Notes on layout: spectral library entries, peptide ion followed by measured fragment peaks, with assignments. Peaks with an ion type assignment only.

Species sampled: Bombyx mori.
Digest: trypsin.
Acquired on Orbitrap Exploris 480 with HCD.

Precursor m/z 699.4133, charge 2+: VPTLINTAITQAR
169.13 21 a(2)
171.11 15 int PT-CO
175.12 13 y(1)
181.10 19 int PT-H2O
187.15 8 int TL-CO
197.13 22 b(2)
199.11 22 int PT
215.14 8 int TL
280.17 9 b(3)-H2O
294.18 20 int PTL-H2O
298.18 20 b(3)
312.19 26 int PTL
383.27 11 a(4)
411.26 15 b(4)
425.28 11 int PTLI
475.27 12 y(4)
588.35 14 y(5)
649.88 15 y(12)++
659.39 23 y(6)
760.44 27 y(7)
857.46 8 y(8)-NH3
874.48 100 y(8)
987.57 69 y(9)
1100.65 31 y(10)
1201.70 39 y(11)
ID confidence: secure, 99%

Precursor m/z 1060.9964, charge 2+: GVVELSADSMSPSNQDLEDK
157.10 22 b(2)
229.12 62 int VE
256.17 52 b(3)
262.14 18 y(2)
385.21 48 b(4)
619.30 21 y(5)
1045.49 100 y(9)
1132.52 43 y(10)
1263.56 24 y(11)
1332.59 19 y(12)-H2O
1350.59 33 y(12)
1465.62 63 y(13)
1536.66 32 y(14)
1623.69 38 y(15)
ID confidence: secure, 99%

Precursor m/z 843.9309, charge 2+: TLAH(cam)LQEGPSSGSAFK
187.15 25 a(2)
215.14 12 b(2)
276.17 16 y(2)-H2O
294.18 100 y(2)
365.22 30 y(3)
452.26 19 y(4)
480.26 45 b(4)
509.28 21 y(5)
565.35 15 a(5)
593.34 21 b(5)
596.31 18 y(6)
609.31 11 b(12)-H2O++
652.82 16 b(13)-H2O++
701.35 15 y(13)++
721.40 46 b(6)
736.87 38 y(14)++
780.40 19 y(8)
793.41 9 y(15)++
834.93 29 p-H2O++
835.43 42 p-H2O++ isotope
837.42 39 y(9)
850.45 62 b(7)
907.47 50 b(8)
966.46 17 y(10)
1077.50 10 y(11)-NH3
1091.55 21 b(10)
1094.52 11 y(11)
1160.58 10 b(11)-H2O
1207.61 13 y(12)
1235.61 13 b(12)
1304.63 18 b(13)-H2O
1322.64 27 b(13)
1365.69 22 a(14)
1375.67 19 b(14)-H2O
1393.68 47 b(14)
1512.76 12 a(15)
1540.75 22 b(15)
ID confidence: probable, 90%